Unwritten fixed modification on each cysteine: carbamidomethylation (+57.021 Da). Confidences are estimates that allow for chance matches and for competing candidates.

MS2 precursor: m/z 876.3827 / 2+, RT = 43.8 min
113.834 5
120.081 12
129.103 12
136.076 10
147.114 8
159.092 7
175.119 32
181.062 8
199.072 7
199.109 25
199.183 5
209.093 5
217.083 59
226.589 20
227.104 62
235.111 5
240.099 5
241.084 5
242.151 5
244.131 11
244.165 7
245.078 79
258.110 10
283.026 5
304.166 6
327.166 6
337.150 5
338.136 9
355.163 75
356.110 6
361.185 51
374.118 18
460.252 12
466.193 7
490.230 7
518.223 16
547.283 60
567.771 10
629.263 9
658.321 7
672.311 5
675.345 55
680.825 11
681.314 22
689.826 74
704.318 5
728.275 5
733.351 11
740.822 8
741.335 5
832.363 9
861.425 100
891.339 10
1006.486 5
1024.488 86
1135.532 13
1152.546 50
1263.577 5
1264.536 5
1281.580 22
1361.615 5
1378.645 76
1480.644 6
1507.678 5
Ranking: {"DEEPEQYWQSVGER": "99%"}
Monoisotopic mass: 1750.7435 Da
Precursor error: +4.2 ppm
Share of listed intensity explained: 86%
Protein match: Expressed protein (At2g05310, Q9SJ31)
Position in protein: 73-86
Neutral mass: 1750.751 Da
Residues whose order the peaks leave open: D1-E2
Fragment annotation:
113.834 5 ?
120.081 12 ?
129.103 12 ?
136.076 10 immonium Y
147.114 8 ?
159.092 7 immonium W
175.119 32 y1
181.062 8 ?
199.072 7 ?
199.109 25 int(EP-28)
199.183 5 ?
209.093 5 int(EP-18)
217.083 59 a2
226.589 20 ?
227.104 62 int(EP)
235.111 5 ?
240.099 5 int(EQ-18)
241.084 5 ?
242.151 5 ?
244.131 11 int(SVG)
244.165 7 ?
245.078 79 b2
258.110 10 int(EQ)
283.026 5 ?
304.166 6 y2
327.166 6 ?
337.150 5 int(PEQ-18)
338.136 9 ?
355.163 75 int(PEQ)
356.110 6 b3-18
361.185 51 y3
374.118 18 b3
460.252 12 y4
466.193 7 ?
490.230 7 ?
518.223 16 int(PEQY)
547.283 60 y5
567.771 10 y9-18^2
629.263 9 ?
658.321 7 y6-17
672.311 5 ?
675.345 55 y6
680.825 11 y11-18^2
681.314 22 y11-17^2
689.826 74 y11^2
704.318 5 ?
728.275 5 b6
733.351 11 ?
740.822 8 ?
741.335 5 ?
832.363 9 int(PEQYWQ)
861.425 100 y7
891.339 10 b7
1006.486 5 y8-18
1024.488 86 y8
1135.532 13 y9-17
1152.546 50 y9
1263.577 5 y10-18
1264.536 5 ?
1281.580 22 y10
1361.615 5 y11-17
1378.645 76 y11
1480.644 6 ?
1507.678 5 y12

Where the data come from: Sample organism: Arabidopsis thaliana. Enzyme used for proteolysis: trypsin. MS2 spectra: HCD, acquired on Orbitrap Exploris 240.